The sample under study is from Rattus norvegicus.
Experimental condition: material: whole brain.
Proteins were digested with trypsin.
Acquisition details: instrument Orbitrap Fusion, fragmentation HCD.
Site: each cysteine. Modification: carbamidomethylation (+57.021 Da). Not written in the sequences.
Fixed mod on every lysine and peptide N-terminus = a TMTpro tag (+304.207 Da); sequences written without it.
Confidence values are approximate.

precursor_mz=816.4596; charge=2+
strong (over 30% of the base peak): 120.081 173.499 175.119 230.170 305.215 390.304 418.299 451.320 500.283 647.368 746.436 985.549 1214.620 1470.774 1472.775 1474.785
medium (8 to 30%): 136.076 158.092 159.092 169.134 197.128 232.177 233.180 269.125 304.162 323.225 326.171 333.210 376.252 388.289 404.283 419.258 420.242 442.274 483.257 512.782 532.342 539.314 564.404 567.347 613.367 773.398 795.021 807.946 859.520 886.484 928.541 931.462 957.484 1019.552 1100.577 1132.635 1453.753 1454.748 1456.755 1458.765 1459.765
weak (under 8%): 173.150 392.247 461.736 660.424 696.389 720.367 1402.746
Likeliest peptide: INDVICLPVER 0.99
Mods: only the fixed ones; Elemental formula: C65[13C]7H123N17[15N]2O21S; Calculated monoisotopic mass: 1630.9037 Da; Bonds covered: 9 of 10
Ion assignments:
| m/z | ion |
|---|---|
| 158.092 | y1-NH3 |
| 169.134 | internal-PV-CO |
| 175.119 | y1 |
| 197.128 | internal-PV |
| 304.162 | y2 |
| 305.215 | intact tag |
| 326.171 | internal-PVE |
| 390.304 | a1 |
| 418.299 | b1 |
| 483.257 | y4-NH3 |
| 500.283 | y4 |
| 532.342 | b2 |
| 613.367 | y5 |
| 647.368 | b3 |
| 746.436 | b4 |
| 773.398 | y6 |
| 807.946 | parent-NH3²⁺ |
| 859.520 | b5 |
| 886.484 | y7 |
| 985.549 | y8 |
| 1019.552 | b6 |
| 1100.577 | y9 |
| 1132.635 | b7 |
| 1214.620 | y10 |